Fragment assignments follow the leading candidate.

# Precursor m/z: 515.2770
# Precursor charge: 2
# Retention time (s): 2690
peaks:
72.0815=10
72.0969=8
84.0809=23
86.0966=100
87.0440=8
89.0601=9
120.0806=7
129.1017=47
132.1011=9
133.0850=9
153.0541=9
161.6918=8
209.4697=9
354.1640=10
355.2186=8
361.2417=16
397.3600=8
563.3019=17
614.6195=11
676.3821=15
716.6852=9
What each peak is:
immonium K-NH3: 84.0809
immonium L/I: 86.0966
y1: 132.1011
b3: 354.1640
y3: 361.2417
y5: 563.3019
y6: 676.3821
Proposed sequence: [-17.0265]-QELLSDTKL
Match confidence: almost certain
Other possibilities: none found
Molecular formula: C45H76N10O17
Mass error: +0.4 ppm
Bond coverage: 4 of 8
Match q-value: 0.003
Protein: ATP-binding cassette sub-family F member 2 (ABCF2, Q9UG63)
Location: 98-106
Taxon: Homo sapiens

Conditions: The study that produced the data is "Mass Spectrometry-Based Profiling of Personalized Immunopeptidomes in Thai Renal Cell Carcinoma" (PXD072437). Sample: Homo sapiens. The sample: material: kidney tumour tissue; clinical group: renal cell carcinoma; extract: HLA class I immunopeptides (W6/32 immunoprecipitation); fraction: 3. No digest: the peptides were measured without adding a protease. Acquired on Q Exactive HF.